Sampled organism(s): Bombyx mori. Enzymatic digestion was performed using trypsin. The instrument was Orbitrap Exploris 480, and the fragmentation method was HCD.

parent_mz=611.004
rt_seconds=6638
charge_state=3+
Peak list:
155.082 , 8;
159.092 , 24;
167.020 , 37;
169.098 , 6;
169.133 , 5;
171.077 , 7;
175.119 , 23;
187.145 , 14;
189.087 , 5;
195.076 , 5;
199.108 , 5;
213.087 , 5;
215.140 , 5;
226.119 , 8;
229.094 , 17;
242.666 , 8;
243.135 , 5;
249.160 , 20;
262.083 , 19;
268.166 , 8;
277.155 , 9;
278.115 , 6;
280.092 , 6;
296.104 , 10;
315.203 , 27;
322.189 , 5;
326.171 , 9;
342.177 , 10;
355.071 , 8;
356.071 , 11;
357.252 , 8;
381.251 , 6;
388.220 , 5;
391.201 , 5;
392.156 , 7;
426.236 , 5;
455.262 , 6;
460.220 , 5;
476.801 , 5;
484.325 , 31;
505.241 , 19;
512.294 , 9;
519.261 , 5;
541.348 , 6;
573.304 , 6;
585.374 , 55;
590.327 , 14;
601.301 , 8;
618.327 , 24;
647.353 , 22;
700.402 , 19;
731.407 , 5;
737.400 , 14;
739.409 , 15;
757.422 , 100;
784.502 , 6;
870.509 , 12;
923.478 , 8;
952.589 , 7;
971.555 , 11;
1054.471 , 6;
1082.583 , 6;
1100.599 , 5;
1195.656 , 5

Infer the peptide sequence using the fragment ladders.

Given a precursor m/z of 611.004 and a charge of 3+, the neutral mass equals 1829.990 Da.

Series: y; read from: C-terminus; start: water plus a proton (19.018):
y1 175.119: +156.101 = R
y? 484.325: +309.206 = a stretch that the mass alone does not identify
y? 585.374: +101.049 = T
y? 700.402: +115.028 = D
y? 757.422: +57.020 = G
y? 870.509: +113.087 = L/I
y? 971.555: +101.046 = T
y? 1100.599: +129.044 = E
End of the y ladder to MH+: 730.40 = a stretch that the mass alone does not identify

Series: b; read from: N-terminus; start: a proton (1.007):
b2 277.155: +276.148 = a gap, perhaps L/I + Y
b3 391.201: +114.046 = N
b4 505.241: +114.040 = N
b5 618.327: +113.086 = L/I
b6 731.407: +113.080 = L/I

The steps fix {276.148}NNLLETLGDT{309.206}R, where a mass stands for residues that they leave open. I and L are not distinguished.

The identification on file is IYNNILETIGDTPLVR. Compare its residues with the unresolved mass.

IY accounts for the 276.148 gap (calc. 276.147).
PLV accounts for the 309.206 gap (calc. 309.205).
The peptide's calculated mass is 1829.989 Da.

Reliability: confident, 99%
Peaks accounted for: y_1 175.119, y_4 484.325, y_4(2+) 242.666, y_5 585.374, y_6 700.402, y_7 757.422, y_8 870.509, y_9 971.555, y_10 1100.599, b_2 277.155, b_3 391.201, b_4 505.241, b_5 618.327, b_6 731.407, y_7-H2O 739.409, y_10-H2O 1082.583, b_5-NH3 601.301, a_2 249.160, a_5 590.327, int(TI-CO) 187.145, int(TP) 199.108, int(TI) 215.140, int(NN) 229.094, int(LE) 243.135, int(YN) 278.115, int(NNI) 342.177, int(YNN) 392.156, int(NNIL) 455.262